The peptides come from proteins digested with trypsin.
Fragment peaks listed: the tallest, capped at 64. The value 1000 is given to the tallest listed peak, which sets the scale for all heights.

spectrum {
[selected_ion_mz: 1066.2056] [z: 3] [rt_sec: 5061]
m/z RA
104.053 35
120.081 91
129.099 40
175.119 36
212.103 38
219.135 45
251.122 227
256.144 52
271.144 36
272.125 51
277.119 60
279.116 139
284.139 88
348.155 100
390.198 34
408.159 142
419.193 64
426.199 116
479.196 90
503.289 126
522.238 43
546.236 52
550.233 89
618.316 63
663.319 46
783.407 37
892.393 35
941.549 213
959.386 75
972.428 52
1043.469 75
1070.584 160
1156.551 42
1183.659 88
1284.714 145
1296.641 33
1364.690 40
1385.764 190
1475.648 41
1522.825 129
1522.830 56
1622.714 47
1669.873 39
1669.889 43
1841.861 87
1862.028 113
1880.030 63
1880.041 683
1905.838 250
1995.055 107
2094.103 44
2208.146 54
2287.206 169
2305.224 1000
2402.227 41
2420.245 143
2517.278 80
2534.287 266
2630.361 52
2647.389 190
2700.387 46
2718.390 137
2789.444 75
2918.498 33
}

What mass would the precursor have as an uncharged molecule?
The value is 3195.595 Da, the product of (m/z − 1.00728) and 3.

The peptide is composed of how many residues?
Residue count: 28.

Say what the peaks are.
175.119 y1; 503.289 y4; 618.316 y5; 941.549 y8; 1070.584 y9; 1183.659 y10; 1284.714 y11; 1385.764 y12; 1522.825 y13; 1669.889 y14; 1880.030 y16; 1995.055 y17; 2208.146 y19; 2305.224 y20; 2420.245 y21; 2534.287 y22; 2647.389 y23; 2718.390 y24; 2789.444 y25; 2918.498 y26; 279.116 b2; 408.159 b3; 479.196 b4; 550.233 b5; 663.319 b6; 892.393 b8; 1862.028 y16-18; 2287.206 y20-18; 2402.227 y21-18; 2517.278 y22-17; 2630.361 y23-17; 2700.387 y24-18; 251.122 a2; 522.238 a5; 212.103 int PN; 272.125 int EAA; 277.119 int FE; 348.155 int FEA; 419.193 int FEAA; 426.199 int DPNV; 104.053 M immonium; 120.081 F immonium

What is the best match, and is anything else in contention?
MFEAALNDPNVDPLFHTTIEPLLDITNR
Posterior probability: 99%
Likely also present: LLPWFDGM(ox)LAADEEYFAK, 2+, precursor 1066.51. Ions: 972.428 y8; 1043.469 y9; 1156.551 y10; 1622.714 y14; 1905.838 y16